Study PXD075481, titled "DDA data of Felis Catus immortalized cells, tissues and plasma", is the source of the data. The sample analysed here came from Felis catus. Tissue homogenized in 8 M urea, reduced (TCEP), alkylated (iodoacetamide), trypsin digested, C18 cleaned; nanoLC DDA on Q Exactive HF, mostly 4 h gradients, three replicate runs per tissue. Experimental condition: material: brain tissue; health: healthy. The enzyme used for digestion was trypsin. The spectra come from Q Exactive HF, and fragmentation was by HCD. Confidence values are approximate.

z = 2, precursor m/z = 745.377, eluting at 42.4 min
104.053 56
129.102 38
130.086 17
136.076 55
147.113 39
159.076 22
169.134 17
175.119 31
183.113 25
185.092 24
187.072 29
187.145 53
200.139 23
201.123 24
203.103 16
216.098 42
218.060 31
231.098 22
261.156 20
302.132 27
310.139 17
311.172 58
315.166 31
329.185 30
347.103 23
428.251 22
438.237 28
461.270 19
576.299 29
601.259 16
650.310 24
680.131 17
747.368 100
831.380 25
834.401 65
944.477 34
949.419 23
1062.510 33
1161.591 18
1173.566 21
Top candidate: ISQVLDSPPDYQK 99%
Modified residues: none; Formula: C66H104N16O23; Matched intensity: 59%; Bond coverage: 9 of 12; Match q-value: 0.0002; Neutral mass: 1488.739 Da; Stretches of unproven order: I1-S2, P9-D10, Y11-Q12
What each peak is: {"747.368": "y6", "834.401": "y7", "311.172": "b3-H2O", "136.076": "imm(Y)", "216.098": "int SQ", "147.113": "y1", "129.102": "y1-H2O", "1062.510": "y9", "315.166": "int SQV", "329.185": "b3", "438.237": "y3", "183.113": "b2-H2O", "201.123": "b2", "650.310": "y5", "185.092": "int SP", "949.419": "y8", "428.251": "b4", "1161.591": "y10", "310.139": "int PPD", "130.086": "y1-NH3", "601.259": "int PPDYQ"}